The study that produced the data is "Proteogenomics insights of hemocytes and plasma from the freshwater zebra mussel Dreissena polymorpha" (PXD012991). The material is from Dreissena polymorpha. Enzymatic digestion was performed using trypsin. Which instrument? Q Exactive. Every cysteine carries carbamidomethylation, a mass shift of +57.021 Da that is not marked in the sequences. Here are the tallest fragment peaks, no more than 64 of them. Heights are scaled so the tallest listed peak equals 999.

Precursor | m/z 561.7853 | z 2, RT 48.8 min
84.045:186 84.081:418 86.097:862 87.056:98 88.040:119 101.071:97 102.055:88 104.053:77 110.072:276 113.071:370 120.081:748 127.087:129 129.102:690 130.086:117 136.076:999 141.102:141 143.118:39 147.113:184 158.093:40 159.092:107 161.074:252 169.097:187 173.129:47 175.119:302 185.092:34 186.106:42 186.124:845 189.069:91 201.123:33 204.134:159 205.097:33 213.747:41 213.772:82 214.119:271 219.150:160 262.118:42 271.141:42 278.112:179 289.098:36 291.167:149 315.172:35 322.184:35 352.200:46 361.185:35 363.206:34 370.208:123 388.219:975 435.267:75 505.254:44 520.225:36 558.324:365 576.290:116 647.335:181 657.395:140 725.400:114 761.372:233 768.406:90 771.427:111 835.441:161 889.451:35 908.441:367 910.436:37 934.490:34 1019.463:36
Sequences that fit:
#1 GMYNVGLPSGK (confidence 99%)
Share of listed intensity explained: 55% | Backbone bonds with an ion: 8 of 10 | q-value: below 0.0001 | Protein: UDP-N-acetylglucosamine diphosphorylase (DPMN_012763, A0A9D4N328) | Species: Dreissena polymorpha
Fragment matches: 136.076 [Y immonium]; 388.219 [y4]; 86.097 [L/I immonium]; 186.124 [y2-18]; 129.102 [y1-18]; 84.081 [K-17 immonium]; 558.324 [y6]; 161.074 [a2]; 147.113 [y1]; 204.134 [y2]; 291.167 [y3]; 657.395 [y7]; 370.208 [y4-18]; 130.086 [y1-17]; 771.427 [y8]; 87.056 [N immonium]; 189.069 [b2]; 104.053 [M immonium]; 271.141 [internal-NVG]; 934.490 [y9]